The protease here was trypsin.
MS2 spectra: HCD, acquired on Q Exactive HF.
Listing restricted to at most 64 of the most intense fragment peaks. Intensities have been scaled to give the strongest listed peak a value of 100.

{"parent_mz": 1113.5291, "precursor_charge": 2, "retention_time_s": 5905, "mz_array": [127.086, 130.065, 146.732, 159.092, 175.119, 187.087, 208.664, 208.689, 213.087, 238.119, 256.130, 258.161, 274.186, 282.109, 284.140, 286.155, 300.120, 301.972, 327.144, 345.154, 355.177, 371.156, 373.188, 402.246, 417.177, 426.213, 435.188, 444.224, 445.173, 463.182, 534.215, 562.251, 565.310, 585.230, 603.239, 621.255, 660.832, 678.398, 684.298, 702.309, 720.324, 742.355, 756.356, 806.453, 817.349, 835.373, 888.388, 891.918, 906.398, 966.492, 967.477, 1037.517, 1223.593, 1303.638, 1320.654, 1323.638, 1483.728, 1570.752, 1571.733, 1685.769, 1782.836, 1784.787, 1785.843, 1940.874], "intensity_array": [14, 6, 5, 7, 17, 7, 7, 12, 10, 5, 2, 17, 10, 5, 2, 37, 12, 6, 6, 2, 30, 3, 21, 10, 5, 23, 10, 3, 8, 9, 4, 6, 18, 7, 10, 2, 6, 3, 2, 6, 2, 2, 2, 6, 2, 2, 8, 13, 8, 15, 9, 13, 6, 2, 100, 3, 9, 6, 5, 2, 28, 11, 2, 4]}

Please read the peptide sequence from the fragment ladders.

The precursor at m/z 1113.5291 with charge 2+ has a neutral mass of 2225.044 Da.

Stepping through the y ions from the C-terminus, beginning from water plus a proton (19.018):
y1 175.119: +156.101 = R
y2 274.186: +99.067 = V
y3 402.246: +128.060 = Q
y4 565.310: +163.064 = Y
y5 678.398: +113.088 = L/I
y6 806.453: +128.055 = Q
y7 966.492: +160.039 = C(+57.02)
y8 1037.517: +71.025 = A
y9 1223.593: +186.076 = W
y10 1320.654: +97.061 = P
y11 1483.728: +163.074 = Y
y12 1570.752: +87.024 = S
y13 1685.769: +115.017 = D
y14 1782.836: +97.067 = P
The whole peptide (MH+) lies 443.21 above the last y ion, matching residues not identified by this step

The b series is read from the N-terminus and starts from a proton (1.007):
b2 286.155: +285.148 = a gap consistent with E + R, or V + W
b3 373.188: +87.033 = S
b4 444.224: +71.036 = A
b? 906.398: +462.174 = residues not identified by this step

Sequence with mass gaps: [gap 285.148]SAPDSYPWAC[Carbamidomethyl]QLYQVR. L stands for leucine or isoleucine, which have the same mass.

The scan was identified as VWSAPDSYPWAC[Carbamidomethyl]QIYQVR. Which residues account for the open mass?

285.148 = VW (calculated 285.148)
Peptide mass: 2225.036 Da (calculated).

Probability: 0.99
Fragment ions: [(175.119, "y1"), (274.186, "y2"), (402.246, "y3"), (565.310, "y4"), (678.398, "y5"), (806.453, "y6"), (966.492, "y7"), (1037.517, "y8"), (1223.593, "y9"), (1320.654, "y10"), (660.832, "y10++"), (1483.728, "y11"), (742.355, "y11++"), (1570.752, "y12"), (1685.769, "y13"), (1782.836, "y14"), (891.918, "y14++"), (1940.874, "y16"), (286.155, "b2"), (373.188, "b3"), (444.224, "b4"), (906.398, "b8"), (1303.638, "y10-NH3"), (355.177, "b3-H2O"), (426.213, "b4-H2O"), (888.388, "b8-H2O"), (258.161, "a2"), (213.087, "internal PD"), (238.119, "internal SAP-H2O"), (256.130, "internal SAP"), (282.109, "internal PDS-H2O"), (284.140, "internal PW"), (300.120, "internal PDS"), (327.144, "internal WSA-H2O"), (345.154, "internal WSA"), (371.156, "internal SAPD"), (463.182, "internal PDSY"), (756.356, "internal PWAC[Carbamidomethyl]QI"), (159.092, "immonium W")]